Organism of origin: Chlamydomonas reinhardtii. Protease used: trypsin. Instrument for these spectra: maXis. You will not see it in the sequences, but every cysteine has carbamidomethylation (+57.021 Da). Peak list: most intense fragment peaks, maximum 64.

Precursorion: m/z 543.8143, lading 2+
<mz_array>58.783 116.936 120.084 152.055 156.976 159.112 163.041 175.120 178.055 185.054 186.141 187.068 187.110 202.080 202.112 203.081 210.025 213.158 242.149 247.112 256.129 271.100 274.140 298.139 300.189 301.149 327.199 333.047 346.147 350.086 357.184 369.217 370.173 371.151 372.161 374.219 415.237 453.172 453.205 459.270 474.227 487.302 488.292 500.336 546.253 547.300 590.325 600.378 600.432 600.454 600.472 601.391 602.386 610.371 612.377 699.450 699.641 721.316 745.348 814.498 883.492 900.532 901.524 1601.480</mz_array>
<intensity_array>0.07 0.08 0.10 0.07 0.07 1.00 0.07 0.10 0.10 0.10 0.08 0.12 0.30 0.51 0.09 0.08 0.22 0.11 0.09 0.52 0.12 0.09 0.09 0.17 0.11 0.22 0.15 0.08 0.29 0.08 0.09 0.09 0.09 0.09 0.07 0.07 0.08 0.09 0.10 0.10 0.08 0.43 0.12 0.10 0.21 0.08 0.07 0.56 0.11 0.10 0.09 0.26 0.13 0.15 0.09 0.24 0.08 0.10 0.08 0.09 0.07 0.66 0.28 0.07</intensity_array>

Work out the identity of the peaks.
175.120: y1+ +R, 374.219: y3+ +QA, 487.302: y4+ +L, 600.378: y5+ +L, 699.450: y6+ +V, 900.532: y8+ +SN, 187.110: b2+ +SV, 274.140: b3+ +S, 357.184: y3-NH3+, 883.492: y8-NH3+, 256.129: b3-H2O+, 370.173: b4-H2O+, 371.151: b4-NH3+, 159.112: a2+

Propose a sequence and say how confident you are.
SVSNVLLQAR
Match confidence: 0.99
Other possibilities: n/a